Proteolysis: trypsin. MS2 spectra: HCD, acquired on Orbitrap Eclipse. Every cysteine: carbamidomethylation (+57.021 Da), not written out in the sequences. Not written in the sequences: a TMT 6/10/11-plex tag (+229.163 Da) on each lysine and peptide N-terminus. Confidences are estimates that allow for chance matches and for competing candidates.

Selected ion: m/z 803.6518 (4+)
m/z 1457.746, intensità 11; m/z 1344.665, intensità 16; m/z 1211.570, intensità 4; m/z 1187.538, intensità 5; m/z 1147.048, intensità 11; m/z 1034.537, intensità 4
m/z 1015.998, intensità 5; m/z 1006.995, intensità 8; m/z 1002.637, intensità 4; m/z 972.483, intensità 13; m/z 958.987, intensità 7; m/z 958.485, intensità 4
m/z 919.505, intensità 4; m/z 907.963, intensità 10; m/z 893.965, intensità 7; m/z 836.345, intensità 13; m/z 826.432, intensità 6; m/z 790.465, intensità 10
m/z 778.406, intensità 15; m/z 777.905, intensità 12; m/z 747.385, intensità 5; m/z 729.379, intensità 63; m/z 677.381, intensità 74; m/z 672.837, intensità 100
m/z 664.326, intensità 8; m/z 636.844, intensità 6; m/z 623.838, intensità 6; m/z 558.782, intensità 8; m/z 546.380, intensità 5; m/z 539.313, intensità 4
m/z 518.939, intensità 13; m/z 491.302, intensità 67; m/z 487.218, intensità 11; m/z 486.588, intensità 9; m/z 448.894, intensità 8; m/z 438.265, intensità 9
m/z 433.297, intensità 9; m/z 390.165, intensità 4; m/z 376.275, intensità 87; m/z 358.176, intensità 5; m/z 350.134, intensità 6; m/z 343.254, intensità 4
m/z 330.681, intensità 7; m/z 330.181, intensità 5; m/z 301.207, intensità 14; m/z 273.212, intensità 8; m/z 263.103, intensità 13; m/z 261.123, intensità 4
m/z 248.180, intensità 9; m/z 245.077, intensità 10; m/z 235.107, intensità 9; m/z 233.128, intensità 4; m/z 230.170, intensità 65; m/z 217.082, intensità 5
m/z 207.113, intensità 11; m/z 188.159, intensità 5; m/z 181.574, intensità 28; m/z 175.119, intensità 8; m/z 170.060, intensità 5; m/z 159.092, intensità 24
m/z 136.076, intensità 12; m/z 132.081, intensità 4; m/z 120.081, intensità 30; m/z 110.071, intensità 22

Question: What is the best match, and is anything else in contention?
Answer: AHTCFNRLDLPPYESFDELWDK
ID confidence: 0.99

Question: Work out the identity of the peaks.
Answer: 110.07 imm H, 120.08 imm F, 136.08 imm Y, 159.09 imm W, 207.11 internal SF-28, 217.08 internal ES, 230.17 whole tag, 233.13 internal PY-28, 235.11 internal SF, 245.08 internal DE, 261.12 internal PY, 263.10 internal FD, 273.21 a1, 301.21 b1, 330.68 y3-17(2+), 350.13 internal SFD, 358.18 internal PPY, 376.28 y1, 390.17 internal PYE, 438.27 b2, 448.89 b9(3+), 486.59 b10(3+), 487.22 internal PPYE, 491.30 y2, 518.94 b11(3+), 539.31 b3, 558.78 b7(2+), 664.33 b9-17(2+), 672.84 b9(2+), 677.38 y3, 729.38 b10(2+), 777.91 b11(2+), 778.41 b11(2+) iso1, 790.47 y4, 826.43 b12(2+), 907.96 b13(2+), 919.51 y5, 972.48 b14(2+), 1007.00 b15-18(2+), 1016.00 b15(2+), 1034.54 y6, 1147.05 b17(2+), 1211.57 b18(2+), 1344.67 b9, 1457.75 b10

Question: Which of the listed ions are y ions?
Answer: y1, y2, y3, y4, y5 and y6.